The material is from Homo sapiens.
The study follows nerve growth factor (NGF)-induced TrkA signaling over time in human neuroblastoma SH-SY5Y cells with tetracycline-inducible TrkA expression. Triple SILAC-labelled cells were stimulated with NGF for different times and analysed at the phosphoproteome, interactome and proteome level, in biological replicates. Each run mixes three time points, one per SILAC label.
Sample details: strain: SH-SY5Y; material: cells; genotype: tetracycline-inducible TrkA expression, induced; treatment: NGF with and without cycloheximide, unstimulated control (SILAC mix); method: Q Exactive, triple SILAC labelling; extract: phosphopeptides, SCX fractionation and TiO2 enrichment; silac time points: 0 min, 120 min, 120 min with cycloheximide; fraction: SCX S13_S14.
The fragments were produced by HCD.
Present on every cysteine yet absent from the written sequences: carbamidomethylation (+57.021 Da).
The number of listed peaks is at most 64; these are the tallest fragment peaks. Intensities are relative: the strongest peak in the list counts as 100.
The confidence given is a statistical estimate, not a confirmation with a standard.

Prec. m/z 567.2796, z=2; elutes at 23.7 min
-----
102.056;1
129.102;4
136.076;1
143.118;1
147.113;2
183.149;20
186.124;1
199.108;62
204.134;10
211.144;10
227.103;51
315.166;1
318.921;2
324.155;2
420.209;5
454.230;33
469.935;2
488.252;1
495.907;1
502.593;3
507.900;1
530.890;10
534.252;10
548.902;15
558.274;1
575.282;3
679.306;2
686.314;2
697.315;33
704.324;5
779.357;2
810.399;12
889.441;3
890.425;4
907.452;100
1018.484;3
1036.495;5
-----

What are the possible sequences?
PEPIYNSEGK (prob. 0.99)

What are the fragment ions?
- 907.45: y(8)
- 199.11: a(2)
- 227.10: b(2)
- 697.32: y(6)
- 454.23: y(8)²⁺
- 183.15: PI-CO internal
- 810.40: y(7)
- 534.25: y(5)
- 204.13: y(2)
- 211.14: PI internal
- 704.32: PIYNSE internal
- 420.21: y(4)
- 1036.50: y(9)
- 129.10: y(1)-H2O
- 890.43: y(8)-NH3
- 575.28: PIYNS internal
- 889.44: y(8)-H2O
- 1018.48: y(9)-H2O
- 679.31: y(6)-H2O
- 324.16: b(3)
- 147.11: y(1)
- 102.06: E immonium
- 186.12: y(2)-H2O
- 136.08: Y immonium
- 488.25: PIYN internal
- 315.17: y(3)-H2O
- 558.27: prec-H2O²⁺

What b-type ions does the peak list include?
b2 and b3.

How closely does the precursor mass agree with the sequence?
That is an error of +4.0 ppm, since the calculated m/z is 567.2773.